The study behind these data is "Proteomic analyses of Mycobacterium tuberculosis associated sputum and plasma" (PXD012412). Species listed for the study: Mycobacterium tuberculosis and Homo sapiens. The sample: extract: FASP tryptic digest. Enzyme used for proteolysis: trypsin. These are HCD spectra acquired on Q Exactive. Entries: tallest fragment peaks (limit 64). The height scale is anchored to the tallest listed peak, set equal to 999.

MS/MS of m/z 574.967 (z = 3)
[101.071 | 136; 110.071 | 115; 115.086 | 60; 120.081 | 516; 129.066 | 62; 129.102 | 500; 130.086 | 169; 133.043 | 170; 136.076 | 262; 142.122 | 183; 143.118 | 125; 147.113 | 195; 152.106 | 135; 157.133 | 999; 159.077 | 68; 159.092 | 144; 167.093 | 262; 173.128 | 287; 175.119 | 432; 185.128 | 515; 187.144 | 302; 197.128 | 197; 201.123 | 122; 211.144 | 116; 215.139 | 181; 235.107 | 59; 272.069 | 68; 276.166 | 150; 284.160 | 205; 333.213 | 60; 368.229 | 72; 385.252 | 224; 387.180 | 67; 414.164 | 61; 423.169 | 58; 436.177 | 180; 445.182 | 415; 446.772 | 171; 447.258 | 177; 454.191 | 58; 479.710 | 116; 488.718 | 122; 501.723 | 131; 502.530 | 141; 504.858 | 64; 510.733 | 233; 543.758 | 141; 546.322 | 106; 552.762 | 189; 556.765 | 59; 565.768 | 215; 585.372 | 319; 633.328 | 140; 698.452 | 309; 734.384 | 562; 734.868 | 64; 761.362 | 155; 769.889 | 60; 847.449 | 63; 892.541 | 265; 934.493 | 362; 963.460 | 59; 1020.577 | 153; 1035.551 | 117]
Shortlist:
- ALASEC[Carbamidomethyl]AQH[Carbamidomethyl]LSLPLR (90%)
PTMs: carbamidomethylation on C6 and carbamidomethylation on H9
Chemical formula: C73H123N23O23S
Monoisotopic mass: 1721.8883 Da
Intensity explained: 37%
Backbone bonds with an ion: 9 of 14
Protein match: Peptidoglycan recognition protein 1 (PGLYRP1, O75594)
Protein positions: 41-55
Measured neutral mass: 1721.879 Da
Order not shown by the fragments: A1-L2, S4-C6, S11-L12, P13-L14
Peaks accounted for: 157.133 = a2, 734.384 = y12^2, 185.128 = b2, 175.119 = y1, 585.372 = y5, 698.452 = y6, 892.541 = y7, 385.252 = y3, 446.772 = y7^2, 133.043 = C(cam) immonium, 1020.577 = y8, 101.071 = Q immonium, 110.071 = H immonium, 546.322 = y9^2, 368.229 = y3-NH3, 769.889 = y13^2